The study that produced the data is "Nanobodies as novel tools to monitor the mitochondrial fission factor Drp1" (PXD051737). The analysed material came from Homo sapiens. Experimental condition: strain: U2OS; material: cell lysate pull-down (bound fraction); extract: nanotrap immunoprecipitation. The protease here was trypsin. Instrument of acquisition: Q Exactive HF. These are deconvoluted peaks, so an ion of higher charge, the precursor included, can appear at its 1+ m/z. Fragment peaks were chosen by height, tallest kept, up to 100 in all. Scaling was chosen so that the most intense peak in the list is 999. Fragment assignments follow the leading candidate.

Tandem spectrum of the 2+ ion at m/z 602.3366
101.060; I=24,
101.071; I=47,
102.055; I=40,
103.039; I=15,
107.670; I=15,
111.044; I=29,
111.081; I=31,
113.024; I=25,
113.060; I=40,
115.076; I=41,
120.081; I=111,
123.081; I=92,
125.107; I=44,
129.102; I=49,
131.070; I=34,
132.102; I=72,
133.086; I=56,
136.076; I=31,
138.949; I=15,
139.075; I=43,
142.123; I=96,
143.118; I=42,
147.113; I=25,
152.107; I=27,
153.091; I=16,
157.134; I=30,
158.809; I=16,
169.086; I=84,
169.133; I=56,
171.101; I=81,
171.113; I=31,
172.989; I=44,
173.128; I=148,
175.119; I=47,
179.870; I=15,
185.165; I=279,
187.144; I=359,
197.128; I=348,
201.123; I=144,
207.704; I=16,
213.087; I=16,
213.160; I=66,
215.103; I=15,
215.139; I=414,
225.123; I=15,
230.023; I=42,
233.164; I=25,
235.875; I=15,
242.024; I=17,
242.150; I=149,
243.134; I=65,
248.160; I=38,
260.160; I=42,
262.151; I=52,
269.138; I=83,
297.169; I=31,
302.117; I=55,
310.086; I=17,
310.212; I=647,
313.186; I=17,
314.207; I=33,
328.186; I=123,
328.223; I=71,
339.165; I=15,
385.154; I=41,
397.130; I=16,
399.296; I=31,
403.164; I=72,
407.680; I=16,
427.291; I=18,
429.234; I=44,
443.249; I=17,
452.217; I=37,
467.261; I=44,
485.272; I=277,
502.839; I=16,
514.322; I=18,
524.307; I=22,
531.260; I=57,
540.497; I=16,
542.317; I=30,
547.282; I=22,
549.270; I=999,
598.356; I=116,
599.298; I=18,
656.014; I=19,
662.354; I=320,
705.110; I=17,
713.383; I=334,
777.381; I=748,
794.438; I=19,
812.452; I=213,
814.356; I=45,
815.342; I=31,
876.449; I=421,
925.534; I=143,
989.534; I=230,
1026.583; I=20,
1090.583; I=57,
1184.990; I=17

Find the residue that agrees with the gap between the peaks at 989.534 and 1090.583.
Subtraction gives 101.049, which matches the residue mass of threonine (T) (101.048).

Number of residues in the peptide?
It has 11 residues.

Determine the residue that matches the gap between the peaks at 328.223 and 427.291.
The residue matching the gap of 99.068 is valine (V), residue mass 99.068.

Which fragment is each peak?
147.11: y1, 248.16: y2, 452.22: y4, 549.27: y5, 662.35: y6, 777.38: y7, 876.45: y8, 989.53: y9, 1090.58: y10, 215.14: b2, 328.22: b3, 427.29: b4, 542.32: b5, 129.10: y1-H2O, 485.27: y5-CH4SO, 531.26: y5-H2O, 598.36: y6-CH4SO, 713.38: y7-CH4SO, 812.45: y8-CH4SO, 925.53: y9-CH4SO, 1026.58: y10-CH4SO, 197.13: b2-H2O, 310.21: b3-H2O, 524.31: b5-H2O, 187.14: a2, 399.30: a4, 514.32: a5, 185.17: internal-LV-CO, 213.16: internal-LV, 215.10: internal-VD, 302.12: internal-PGM(ox), 314.21: internal-TLV, 328.19: internal-LVD, 403.16: internal-PGM(ox)T, 429.23: internal-TLVD

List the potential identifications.
LTLVDLPGM(ox)TK
ID confidence: 0.99
Other possibilities: none close

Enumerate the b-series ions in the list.
b2, b3, b4 and b5.

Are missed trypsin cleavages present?
Missed cleavages: none.